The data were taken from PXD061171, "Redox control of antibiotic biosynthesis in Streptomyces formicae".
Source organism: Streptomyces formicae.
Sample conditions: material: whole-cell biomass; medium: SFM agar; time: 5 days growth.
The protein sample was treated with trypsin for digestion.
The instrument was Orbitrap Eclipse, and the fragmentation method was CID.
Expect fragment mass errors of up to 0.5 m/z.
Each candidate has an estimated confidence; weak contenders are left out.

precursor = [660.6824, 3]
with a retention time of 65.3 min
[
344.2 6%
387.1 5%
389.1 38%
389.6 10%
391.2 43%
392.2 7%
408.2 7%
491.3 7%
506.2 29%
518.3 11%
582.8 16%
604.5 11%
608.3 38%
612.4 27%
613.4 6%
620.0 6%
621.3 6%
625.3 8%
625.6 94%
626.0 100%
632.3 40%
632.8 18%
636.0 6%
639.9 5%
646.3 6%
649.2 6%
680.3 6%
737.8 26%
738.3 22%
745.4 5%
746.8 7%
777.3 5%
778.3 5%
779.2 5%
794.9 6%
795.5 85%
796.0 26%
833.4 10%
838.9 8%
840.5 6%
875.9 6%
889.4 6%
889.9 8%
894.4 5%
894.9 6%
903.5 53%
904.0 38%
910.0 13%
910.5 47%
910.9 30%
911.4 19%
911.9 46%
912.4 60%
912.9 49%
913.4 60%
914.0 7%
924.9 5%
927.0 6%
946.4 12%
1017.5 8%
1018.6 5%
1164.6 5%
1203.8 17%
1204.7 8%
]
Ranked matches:
* (tmtpro)-SVLTQLAADRDDSER (very high)
Explained intensity: 22%
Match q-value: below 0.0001
Source protein: Transcriptional regulator, ArsR family (KY5_6552, A0A291QID7)
Position in protein: 30-44
Taxon: Streptomyces formicae
Measured neutral mass: 1979.025 Da
Order taken from the database: T4-Q5, L6-D9
What each peak is:
389.1: y6^2
391.2: y3
491.3: b2
506.2: y4
604.5: b3
621.3: y5
737.8: b11^2
745.4: y13^2
777.3: y6
794.9: y14^2
833.4: b5
838.9: b13^2
903.5: b14^2
946.4: y8-17 or b6
1203.8: b9
1204.7: b9 M+1